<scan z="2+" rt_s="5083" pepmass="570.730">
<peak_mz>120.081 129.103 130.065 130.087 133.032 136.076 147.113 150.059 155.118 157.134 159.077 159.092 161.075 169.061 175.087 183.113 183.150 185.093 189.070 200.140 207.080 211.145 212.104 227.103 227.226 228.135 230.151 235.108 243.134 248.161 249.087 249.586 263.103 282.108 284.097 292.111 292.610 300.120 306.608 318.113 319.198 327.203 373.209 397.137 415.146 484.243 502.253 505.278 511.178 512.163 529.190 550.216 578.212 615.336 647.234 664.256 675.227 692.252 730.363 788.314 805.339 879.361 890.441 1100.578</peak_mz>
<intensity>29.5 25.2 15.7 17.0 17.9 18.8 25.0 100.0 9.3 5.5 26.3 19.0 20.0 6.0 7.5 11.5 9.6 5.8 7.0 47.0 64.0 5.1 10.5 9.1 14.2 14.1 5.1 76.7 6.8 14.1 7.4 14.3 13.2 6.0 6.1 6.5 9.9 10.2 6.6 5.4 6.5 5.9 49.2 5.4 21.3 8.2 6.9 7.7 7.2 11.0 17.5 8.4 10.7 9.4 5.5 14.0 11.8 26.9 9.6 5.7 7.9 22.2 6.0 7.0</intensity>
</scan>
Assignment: NPSDDYLEGM 0.99
Modifications: none; Chemical formula: C47H69N11O20S; Calculated monoisotopic mass: 1139.4441 Da; Share of listed intensity explained: 35%; Backbone bonds with an ion: 6 of 9; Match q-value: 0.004; Source protein: Myosin regulatory light polypeptide 9b (myl9b, Q6NVA6); Protein positions: 64-73; Taxon: Danio rerio; Precursor neutral mass: 1139.445 Da; Specificity: one end was not made by the enzyme; Order taken from the database: N1-P2, S3-D5
Marked peaks:
y1 +M 150.06
y2 +G 207.08
b2 +NP 212.10
b5 +SDD 529.19
b6 +Y 692.25
b7 +L 805.34
y2-H2O 189.07
y3-H2O 318.11
b3-NH3 282.11
b4-NH3 397.14
b5-H2O 511.18
b5-NH3 512.16
b6-NH3 675.23
b7-NH3 788.31
a6 664.26
internal PSD 300.12
internal PSDD 415.15
internal PSDDY 578.21
imm Y 136.08

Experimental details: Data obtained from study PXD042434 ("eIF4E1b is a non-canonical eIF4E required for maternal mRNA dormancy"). The sample was prepared from Danio rerio. Anti-GFP agarose immunoprecipitation from oocyte or embryo lysates, on-bead tryptic digestion; nanoLC (PepMap C18, 120 min gradient) on Orbitrap Exploris 480 or Orbitrap Eclipse with FAIMS, data-dependent acquisition. Enzyme used for proteolysis: trypsin. Fragmentation was carried out by HCD.